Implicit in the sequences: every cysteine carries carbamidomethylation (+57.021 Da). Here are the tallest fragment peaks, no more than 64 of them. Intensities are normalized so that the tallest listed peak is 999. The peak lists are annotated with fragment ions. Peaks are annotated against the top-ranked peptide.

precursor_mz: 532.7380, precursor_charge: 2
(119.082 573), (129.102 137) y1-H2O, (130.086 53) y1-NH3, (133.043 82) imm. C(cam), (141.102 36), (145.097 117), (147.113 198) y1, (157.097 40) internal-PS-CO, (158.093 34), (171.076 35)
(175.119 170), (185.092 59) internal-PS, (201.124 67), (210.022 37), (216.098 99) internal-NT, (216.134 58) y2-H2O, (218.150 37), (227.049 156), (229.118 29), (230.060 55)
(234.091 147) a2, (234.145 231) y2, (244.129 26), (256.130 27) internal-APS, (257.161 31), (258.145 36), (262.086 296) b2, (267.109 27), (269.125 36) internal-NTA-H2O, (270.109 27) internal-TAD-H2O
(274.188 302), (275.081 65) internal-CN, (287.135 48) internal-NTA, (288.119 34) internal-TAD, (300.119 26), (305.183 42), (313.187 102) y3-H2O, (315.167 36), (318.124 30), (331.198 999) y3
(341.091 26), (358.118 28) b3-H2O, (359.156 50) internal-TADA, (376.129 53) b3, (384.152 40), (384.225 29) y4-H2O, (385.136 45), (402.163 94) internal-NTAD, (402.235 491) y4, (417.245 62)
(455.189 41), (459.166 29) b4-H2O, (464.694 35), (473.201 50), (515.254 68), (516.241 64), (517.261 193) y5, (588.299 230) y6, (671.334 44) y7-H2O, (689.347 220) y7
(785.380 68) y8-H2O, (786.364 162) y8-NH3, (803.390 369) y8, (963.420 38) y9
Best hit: TCNTADAPSK
Estimated confidence: 99%
Also possible: none in contention
Theoretical neutral mass: 1063.4604 Da
Error: +1.0 ppm
Explained intensity: 67%
Backbone bonds with an ion: 9 of 9
Protein: Mitochondrial Rho GTPase 1 (RHOT1, Q8IXI2)
Location: 558-567
Taxon: Homo sapiens
Order not fixed by the main ion series: none

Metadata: The biological material was derived from Homo sapiens. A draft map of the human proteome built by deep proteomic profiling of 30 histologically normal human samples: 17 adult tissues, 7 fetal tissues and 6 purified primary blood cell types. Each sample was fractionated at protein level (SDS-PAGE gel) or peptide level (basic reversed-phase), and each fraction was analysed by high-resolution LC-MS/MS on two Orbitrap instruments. Ions fragmented via HCD.